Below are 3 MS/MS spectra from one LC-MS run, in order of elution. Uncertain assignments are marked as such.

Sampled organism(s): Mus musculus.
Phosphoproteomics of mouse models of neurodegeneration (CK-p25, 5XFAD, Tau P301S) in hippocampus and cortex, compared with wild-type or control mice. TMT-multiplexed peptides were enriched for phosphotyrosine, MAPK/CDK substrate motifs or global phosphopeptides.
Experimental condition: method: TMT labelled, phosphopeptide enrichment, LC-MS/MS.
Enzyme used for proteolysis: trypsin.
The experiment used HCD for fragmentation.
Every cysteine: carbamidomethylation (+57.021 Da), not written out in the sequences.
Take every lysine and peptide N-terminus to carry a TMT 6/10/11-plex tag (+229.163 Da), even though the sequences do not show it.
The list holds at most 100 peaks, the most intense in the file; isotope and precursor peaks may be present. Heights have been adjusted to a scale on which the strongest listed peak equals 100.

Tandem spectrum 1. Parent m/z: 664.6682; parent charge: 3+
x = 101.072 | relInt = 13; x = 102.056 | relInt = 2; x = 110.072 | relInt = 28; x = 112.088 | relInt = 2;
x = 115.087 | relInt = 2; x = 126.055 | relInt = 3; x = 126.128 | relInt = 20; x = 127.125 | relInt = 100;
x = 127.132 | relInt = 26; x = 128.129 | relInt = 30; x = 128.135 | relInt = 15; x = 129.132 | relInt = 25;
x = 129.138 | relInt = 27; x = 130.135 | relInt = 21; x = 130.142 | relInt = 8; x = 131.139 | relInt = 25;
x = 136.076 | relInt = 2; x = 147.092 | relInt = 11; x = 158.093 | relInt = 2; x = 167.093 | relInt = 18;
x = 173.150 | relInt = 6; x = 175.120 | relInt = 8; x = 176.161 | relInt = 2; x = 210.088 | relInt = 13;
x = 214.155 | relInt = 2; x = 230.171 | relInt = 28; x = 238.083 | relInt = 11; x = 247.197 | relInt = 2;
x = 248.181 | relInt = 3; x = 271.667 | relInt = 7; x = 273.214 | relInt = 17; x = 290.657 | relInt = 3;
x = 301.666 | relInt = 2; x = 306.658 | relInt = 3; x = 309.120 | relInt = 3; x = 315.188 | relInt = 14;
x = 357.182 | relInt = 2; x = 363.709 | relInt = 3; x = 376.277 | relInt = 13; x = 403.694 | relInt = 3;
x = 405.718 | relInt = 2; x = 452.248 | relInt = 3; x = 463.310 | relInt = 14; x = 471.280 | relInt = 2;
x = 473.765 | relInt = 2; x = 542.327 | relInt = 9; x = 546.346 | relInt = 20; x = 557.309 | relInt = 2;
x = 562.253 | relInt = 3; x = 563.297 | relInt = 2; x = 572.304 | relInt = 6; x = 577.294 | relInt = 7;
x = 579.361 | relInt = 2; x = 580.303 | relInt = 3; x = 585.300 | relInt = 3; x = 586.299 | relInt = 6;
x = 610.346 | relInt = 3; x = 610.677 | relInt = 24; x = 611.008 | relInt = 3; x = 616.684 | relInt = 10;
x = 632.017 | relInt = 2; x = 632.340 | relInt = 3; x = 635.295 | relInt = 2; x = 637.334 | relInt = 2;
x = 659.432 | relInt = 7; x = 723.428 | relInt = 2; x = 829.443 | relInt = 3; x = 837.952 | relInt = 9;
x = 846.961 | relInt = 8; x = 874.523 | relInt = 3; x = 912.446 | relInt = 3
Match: SRS[Phospho]PSTESQLM[Oxidation]SK
Confidence: high, 85%
Other possibilities: S[Phospho]RSPSTESQLM[Oxidation]SK (very low, 15%)
Too few site-determining ions to place the modification firmly.
Matched peaks under the best match: imm. Q at 101.072; imm. E at 102.056; imm. R-NH3 at 112.088; reporter ion at 126.128; reporter ion at 127.125; reporter ion at 127.132; reporter ion at 128.129; reporter ion at 128.135; reporter ion at 129.132; reporter ion at 129.138; reporter ion at 130.135; reporter ion at 130.142; reporter ion at 131.139; cleaved tag at 230.171; b3-H3PO4++ at 271.667; b5-H3PO4++ at 363.709; y1 at 376.277; b5-H2O++ at 403.694; y2 at 463.310; b3-H3PO4 at 542.327; y3-CH4SO at 546.346; b8-H2O++ at 562.253; b9-H3PO4++ at 586.299; y3 at 610.346; p-H3PO4+++ at 632.017; b9++ at 635.295; y4-CH4SO at 659.432; y4 at 723.428; y6-CH4SO at 874.523

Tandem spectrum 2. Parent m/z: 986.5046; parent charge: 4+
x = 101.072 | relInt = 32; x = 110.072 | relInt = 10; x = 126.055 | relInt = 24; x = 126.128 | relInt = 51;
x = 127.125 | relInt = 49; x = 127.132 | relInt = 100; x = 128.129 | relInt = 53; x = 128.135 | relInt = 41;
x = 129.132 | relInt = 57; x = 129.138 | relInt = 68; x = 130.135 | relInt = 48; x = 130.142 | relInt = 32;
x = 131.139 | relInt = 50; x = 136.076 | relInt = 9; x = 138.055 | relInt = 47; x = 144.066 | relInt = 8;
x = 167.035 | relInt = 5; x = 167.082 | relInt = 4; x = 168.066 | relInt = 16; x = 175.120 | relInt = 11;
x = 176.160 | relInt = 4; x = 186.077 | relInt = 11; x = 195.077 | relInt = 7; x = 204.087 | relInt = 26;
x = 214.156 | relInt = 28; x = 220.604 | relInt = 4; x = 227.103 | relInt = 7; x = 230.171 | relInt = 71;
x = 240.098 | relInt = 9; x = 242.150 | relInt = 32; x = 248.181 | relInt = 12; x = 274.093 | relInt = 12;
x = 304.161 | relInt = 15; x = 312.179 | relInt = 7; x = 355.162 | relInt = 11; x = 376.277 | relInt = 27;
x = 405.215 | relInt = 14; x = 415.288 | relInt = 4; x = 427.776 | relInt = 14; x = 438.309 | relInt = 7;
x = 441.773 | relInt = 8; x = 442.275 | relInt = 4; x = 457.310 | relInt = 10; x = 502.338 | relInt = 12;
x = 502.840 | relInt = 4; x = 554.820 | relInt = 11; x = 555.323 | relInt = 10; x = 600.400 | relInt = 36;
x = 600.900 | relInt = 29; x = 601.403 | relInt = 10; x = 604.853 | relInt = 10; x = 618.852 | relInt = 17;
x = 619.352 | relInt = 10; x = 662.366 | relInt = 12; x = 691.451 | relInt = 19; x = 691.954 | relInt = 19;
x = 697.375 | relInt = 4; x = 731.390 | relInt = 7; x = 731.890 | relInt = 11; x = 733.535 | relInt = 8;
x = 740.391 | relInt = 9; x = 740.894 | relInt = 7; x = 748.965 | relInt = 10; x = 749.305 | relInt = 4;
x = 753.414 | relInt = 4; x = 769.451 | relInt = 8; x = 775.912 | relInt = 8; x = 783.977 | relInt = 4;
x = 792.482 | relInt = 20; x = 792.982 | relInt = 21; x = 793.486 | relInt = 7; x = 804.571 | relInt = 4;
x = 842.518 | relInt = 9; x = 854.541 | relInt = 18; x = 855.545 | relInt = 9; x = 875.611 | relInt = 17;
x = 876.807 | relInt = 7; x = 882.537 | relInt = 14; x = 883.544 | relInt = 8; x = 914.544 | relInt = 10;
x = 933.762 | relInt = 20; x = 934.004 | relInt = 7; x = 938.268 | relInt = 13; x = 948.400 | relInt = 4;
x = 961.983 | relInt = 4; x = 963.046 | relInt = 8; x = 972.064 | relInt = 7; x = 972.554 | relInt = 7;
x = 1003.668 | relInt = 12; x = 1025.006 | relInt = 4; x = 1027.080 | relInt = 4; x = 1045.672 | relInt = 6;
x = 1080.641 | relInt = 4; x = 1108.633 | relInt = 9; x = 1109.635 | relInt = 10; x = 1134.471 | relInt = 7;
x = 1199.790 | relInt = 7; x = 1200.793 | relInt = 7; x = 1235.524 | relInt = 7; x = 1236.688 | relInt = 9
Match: ARPSQLPEQSSS[Phospho]AQQNGSVSDIS[Phospho]PVQAAKK
Confidence: moderate, 70%
Other possibilities: ARPSQLPEQSS[Phospho]SAQQNGSVSDIS[Phospho]PVQAAKK (very low, 30%)
Too few site-determining ions to place the modification firmly.
Matched peaks under the best match: imm. Q at 101.072; reporter ion at 126.128; reporter ion at 127.125; reporter ion at 127.132; reporter ion at 128.129; reporter ion at 128.135; reporter ion at 129.132; reporter ion at 129.138; reporter ion at 130.135; reporter ion at 130.142; reporter ion at 131.139; cleaved tag at 230.171; int(PEQ) at 355.162; y1 at 376.277; y4++ at 438.309; b6++ at 441.773; b6++ iso1 at 442.275; b2 at 457.310; y5++ at 502.338; y5++ iso1 at 502.840; b8++ at 554.820; b8++ iso1 at 555.323; y7++ at 600.400; y7++ iso1 at 600.900; y7++ iso2 at 601.403; b9++ at 618.852; b9++ iso1 at 619.352; b10++ at 662.366; y9-H3PO4++ at 691.451; y9-H3PO4++ iso1 at 691.954; b11-NH3++ at 697.375; y2 at 733.535; b12-H3PO4++ at 740.391; b12-H3PO4++ iso1 at 740.894; y10-H3PO4++ at 748.965; b5 at 769.451; b13-H3PO4++ at 775.912; y11-H3PO4++ at 792.482; y11-H3PO4++ iso1 at 792.982; y11-H3PO4++ iso2 at 793.486; y3 at 804.571; a6 at 854.541; a6 iso1 at 855.545; y4 at 875.611; b6 at 882.537; b6 iso1 at 883.544; y5 at 1003.668; a8 at 1080.641; b8 at 1108.633; b8 iso1 at 1109.635; y7 at 1199.790; y7 iso1 at 1200.793; b9 at 1236.688

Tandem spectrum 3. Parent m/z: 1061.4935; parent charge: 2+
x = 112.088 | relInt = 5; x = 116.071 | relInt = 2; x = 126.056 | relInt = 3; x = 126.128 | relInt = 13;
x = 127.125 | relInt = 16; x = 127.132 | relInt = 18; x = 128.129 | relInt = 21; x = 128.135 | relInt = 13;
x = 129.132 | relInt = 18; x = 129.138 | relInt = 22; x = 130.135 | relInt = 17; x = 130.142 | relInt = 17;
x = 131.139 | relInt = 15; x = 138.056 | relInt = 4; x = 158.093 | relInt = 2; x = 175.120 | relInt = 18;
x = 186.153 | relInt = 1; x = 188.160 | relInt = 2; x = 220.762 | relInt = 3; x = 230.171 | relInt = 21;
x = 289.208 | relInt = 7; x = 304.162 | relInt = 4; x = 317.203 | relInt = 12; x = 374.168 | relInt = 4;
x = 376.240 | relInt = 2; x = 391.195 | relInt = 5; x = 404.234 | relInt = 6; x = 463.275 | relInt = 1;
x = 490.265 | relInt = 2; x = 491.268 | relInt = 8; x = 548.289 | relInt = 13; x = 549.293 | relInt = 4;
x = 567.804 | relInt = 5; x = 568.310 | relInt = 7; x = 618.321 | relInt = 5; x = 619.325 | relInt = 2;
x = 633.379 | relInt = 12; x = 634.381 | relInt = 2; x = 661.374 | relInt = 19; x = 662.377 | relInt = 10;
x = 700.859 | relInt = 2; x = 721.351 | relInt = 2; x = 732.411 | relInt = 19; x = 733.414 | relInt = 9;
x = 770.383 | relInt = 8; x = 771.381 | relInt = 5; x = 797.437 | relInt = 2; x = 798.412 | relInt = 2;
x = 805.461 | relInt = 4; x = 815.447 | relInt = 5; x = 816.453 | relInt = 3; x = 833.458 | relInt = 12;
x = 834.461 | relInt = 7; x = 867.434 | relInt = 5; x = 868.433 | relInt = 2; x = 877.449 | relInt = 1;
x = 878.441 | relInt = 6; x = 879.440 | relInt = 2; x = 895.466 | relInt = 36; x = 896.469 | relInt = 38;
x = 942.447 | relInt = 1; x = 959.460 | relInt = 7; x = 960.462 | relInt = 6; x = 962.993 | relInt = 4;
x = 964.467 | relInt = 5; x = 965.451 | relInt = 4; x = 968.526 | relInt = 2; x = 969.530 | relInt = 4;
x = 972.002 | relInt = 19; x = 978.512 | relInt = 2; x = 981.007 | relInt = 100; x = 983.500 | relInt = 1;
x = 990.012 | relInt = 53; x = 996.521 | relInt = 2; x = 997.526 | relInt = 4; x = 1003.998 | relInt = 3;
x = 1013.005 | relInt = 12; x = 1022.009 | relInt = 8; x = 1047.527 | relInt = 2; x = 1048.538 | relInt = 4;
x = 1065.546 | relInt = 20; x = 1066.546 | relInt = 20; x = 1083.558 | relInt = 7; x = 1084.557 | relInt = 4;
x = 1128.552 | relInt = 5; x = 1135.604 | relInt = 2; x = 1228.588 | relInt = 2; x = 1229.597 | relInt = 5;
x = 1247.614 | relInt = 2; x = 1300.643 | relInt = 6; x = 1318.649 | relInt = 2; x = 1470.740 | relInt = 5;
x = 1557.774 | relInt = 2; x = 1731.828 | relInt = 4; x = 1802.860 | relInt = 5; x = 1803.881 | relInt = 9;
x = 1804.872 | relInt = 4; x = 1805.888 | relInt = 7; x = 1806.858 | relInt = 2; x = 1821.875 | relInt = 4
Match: SSSGLATYS[Phospho]PPM[Oxidation]GAVSER
Confidence: very high, 99%
Other possibilities: none
Matched peaks: imm. R-NH3 at 112.088; reporter ion at 126.128; reporter ion at 127.125; reporter ion at 127.132; reporter ion at 128.129; reporter ion at 128.135; reporter ion at 129.132; reporter ion at 129.138; reporter ion at 130.135; reporter ion at 130.142; reporter ion at 131.139; y1-NH3 at 158.093; y1 at 175.120; cleaved tag at 230.171; a1 at 289.208; y2 at 304.162; b1 at 317.203; y3-NH3 at 374.168; a2 at 376.240; y3 at 391.195; b2 at 404.234; a3 at 463.275; y4 at 490.265; b3 at 491.268; b4 at 548.289; b4 iso1 at 549.293; y6 at 618.321; y6 iso1 at 619.325; a5 at 633.379; a5 iso1 at 634.381; b5 at 661.374; b5 iso1 at 662.377; b6 at 732.411; b6 iso1 at 733.414; y8-CH4SO at 798.412; a7 at 805.461; b7-H2O at 815.447; b7-H2O iso1 at 816.453; b7 at 833.458; b7 iso1 at 834.461; y9-CH4SO at 895.466; y9-CH4SO iso1 at 896.469; y9 at 959.460; y9 iso1 at 960.462; a8 at 968.526; b8-H2O at 978.512; b8 at 996.521; b9-H3PO4 at 1065.546; b9-H3PO4 iso1 at 1066.546